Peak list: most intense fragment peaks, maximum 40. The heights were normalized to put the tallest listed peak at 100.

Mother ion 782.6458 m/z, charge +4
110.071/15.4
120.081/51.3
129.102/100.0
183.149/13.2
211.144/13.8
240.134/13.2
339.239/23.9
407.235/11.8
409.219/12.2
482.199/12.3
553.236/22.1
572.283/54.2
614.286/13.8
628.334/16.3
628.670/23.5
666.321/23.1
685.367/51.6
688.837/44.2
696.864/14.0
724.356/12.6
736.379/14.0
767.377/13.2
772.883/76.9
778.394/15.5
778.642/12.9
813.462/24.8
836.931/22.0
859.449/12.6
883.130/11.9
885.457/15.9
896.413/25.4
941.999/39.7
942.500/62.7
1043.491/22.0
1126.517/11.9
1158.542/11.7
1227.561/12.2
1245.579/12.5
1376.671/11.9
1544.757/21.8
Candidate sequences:
#1 ADGTHAITEFTTPLKPAPCSFEKIYFSR 99%
PTMs: none
Error: +1.8 ppm
Share of listed intensity explained: 77%
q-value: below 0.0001
Source protein: Glutamine amidotransferase class-II (Amuc_0458, B2UNI4)
Position in protein: 302-329
Identified fragments:
y3: 409.219
y4: 572.283
y5: 685.367
y6: 813.462
y6++: 407.235
y7: 942.500
y11: 1376.671
y11++: 688.837
y12++: 724.356
y13: 1544.757
y13++: 772.883
y14++: 836.931
y16++: 941.999
y16+++: 628.334
b5: 482.199
b6: 553.236
b7: 666.321
b9: 896.413
b12: 1245.579
b11-H2O: 1126.517
b12-H2O: 1227.561
b12-H2O++: 614.286
p-NH3++++: 778.394
internal PL-CO: 183.149
internal PL: 211.144
internal PLK: 339.239
imm(H): 110.071
imm(F): 120.081
y16+++ isotope: 628.670
p-NH3++++ isotope: 778.642

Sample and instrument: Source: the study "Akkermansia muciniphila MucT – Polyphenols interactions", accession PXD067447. The sample under study is from Akkermansia muciniphila ATCC BAA-835. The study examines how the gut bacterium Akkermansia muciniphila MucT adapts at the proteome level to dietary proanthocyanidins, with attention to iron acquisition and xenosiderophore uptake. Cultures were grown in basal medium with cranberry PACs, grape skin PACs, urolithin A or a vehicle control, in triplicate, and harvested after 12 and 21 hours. Experimental condition: strain: MucT (ATCC BAA-835); material: cells; medium: basal medium; treatment: vehicle control; time: 21 h. Digestion of the proteins employed trypsin. Precursors were fragmented using HCD; instrument: Orbitrap Exploris 480.